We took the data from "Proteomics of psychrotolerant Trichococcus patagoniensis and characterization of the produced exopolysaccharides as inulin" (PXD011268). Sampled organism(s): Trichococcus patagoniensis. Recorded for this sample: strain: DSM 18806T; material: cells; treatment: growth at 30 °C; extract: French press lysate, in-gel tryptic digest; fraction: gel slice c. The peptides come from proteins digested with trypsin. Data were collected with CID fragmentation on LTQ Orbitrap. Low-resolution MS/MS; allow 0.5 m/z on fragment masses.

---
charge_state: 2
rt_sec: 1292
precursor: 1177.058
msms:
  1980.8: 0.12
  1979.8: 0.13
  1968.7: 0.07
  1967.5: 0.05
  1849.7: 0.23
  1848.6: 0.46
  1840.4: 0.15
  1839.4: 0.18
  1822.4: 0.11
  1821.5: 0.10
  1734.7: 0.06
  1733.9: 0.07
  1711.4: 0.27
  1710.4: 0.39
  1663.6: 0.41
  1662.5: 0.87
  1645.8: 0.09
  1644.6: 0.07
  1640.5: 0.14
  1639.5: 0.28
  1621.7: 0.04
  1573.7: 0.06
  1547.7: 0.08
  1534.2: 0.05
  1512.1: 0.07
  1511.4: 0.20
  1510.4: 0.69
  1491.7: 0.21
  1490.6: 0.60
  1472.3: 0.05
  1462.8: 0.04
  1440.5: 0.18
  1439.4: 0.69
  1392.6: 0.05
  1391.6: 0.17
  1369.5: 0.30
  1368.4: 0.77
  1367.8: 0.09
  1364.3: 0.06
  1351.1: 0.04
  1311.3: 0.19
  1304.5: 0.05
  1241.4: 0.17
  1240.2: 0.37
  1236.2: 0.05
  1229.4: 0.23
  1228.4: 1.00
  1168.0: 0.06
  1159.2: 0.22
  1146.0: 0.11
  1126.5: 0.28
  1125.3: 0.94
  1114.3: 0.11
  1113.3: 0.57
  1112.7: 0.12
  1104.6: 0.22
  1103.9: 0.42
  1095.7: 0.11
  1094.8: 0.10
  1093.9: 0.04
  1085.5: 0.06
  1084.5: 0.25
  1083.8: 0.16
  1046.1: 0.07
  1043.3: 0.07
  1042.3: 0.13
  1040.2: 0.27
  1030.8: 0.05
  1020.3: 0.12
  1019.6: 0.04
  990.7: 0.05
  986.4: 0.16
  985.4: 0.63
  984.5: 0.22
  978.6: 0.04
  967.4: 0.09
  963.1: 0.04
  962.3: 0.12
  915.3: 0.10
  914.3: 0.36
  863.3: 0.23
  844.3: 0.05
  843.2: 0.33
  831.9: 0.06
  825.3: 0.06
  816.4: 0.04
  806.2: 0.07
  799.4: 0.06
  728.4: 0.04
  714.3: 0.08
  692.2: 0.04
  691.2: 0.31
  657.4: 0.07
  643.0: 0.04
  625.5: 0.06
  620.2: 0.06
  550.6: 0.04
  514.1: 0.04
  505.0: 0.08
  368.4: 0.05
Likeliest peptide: GEKAKEAEAAGADYVGDADMVQK
Confidence: 0.99
Mods: none; Matched intensity: 82%; Taxon: Trichococcus patagoniensis; Observed mass: 2352.101 Da; Residues whose order the peaks leave open: G1-E2, K3-A4, V21-Q22
Annotated peaks: {"505.0": "y4", "620.2": "y5", "691.2": "y6", "806.2": "y7", "863.3": "y8", "962.3": "y9", "1125.3": "y10", "1240.2": "y11", "1311.3": "y12", "1368.4": "y13", "1439.4": "y14", "1510.4": "y15", "1639.5": "y16", "1710.4": "y17", "1839.4": "y18", "984.5": "y19++", "1083.8": "y21++", "514.1": "b5", "643.0": "b6", "714.3": "b7", "843.2": "b8", "914.3": "b9", "985.4": "b10", "1042.3": "b11", "1113.3": "b12", "1228.4": "b13", "1391.6": "b14", "1490.6": "b15", "1547.7": "b16", "1662.5": "b17", "1848.6": "b19", "1979.8": "b20", "1103.9": "b22++", "1621.7": "y16-H2O", "1821.5": "y18-H2O", "825.3": "b8-H2O", "967.4": "b10-H2O", "1644.6": "b17-H2O", "1168.0": "precursor-H2O++", "692.2": "y6 M+1", "844.3": "b8 M+1", "915.3": "b9 M+1", "963.1": "y9 M+1", "986.4": "b10 M+1", "1043.3": "b11 M+1", "1114.3": "b12 M+1", "1229.4": "b13 M+1", "1241.4": "y11 M+1", "1369.5": "y13 M+1", "1392.6": "b14 M+1", "1440.5": "y14 M+1", "1491.7": "b15 M+1", "1511.4": "y15 M+1", "1640.5": "y16 M+1", "1663.6": "b17 M+1", "1711.4": "y17 M+1", "1822.4": "y18-H2O M+1", "1840.4": "y18 M+1", "1849.7": "b19 M+1", "1980.8": "b20 M+1"}